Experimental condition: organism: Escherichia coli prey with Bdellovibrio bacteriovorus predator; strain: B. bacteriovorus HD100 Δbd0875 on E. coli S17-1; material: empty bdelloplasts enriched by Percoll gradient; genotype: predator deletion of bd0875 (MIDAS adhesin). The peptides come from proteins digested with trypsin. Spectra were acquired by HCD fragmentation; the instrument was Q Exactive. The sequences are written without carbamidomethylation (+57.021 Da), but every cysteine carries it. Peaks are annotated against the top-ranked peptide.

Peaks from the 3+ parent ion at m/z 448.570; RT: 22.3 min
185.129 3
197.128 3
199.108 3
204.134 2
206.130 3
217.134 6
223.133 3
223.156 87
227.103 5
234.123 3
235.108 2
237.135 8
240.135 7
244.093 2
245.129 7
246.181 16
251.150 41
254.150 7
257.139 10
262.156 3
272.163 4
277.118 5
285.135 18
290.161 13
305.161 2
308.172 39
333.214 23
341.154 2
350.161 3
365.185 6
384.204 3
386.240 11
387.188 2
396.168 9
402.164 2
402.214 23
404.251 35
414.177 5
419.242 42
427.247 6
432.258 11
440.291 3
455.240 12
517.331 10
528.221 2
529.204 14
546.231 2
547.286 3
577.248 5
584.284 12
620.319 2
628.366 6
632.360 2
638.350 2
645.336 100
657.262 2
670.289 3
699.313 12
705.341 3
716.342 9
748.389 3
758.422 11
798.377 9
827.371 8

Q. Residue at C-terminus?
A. Lysine, symbol K.

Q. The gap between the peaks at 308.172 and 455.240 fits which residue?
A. Delta = 147.068; match: phenylalanine (F) (residue mass 147.068).

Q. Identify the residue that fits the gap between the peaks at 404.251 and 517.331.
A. Gap 113.080: leucine or isoleucine (L/I), residue mass 113.084.

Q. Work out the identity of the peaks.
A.
246.181 → y_2+
254.150 → LAS-H2O internal
272.163 → LAS internal
290.161 → b_3-H2O+
308.172 → b_3+
333.214 → y_3+
341.154 → b_6-H2O++
350.161 → b_6++
384.204 → VHF internal
386.240 → y_4-H2O+
396.168 → HFE-H2O internal
404.251 → y_4+
414.177 → HFE internal
427.247 → a_4+
455.240 → b_4+
517.331 → y_5+
529.204 → HFED internal
584.284 → b_5+
628.366 → y_6-NH3+
699.313 → b_6+
827.371 → b_7+

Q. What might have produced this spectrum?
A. AVHFEDQLASVK
Conf.: very high

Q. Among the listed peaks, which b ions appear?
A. b3, b4, b5, b6 and b7.

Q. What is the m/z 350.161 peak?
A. At m/z 350.161: b_6++, corresponding to the first 6 residues (AVHFED), charge 2+.

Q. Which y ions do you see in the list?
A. y2, y3, y4 and y5.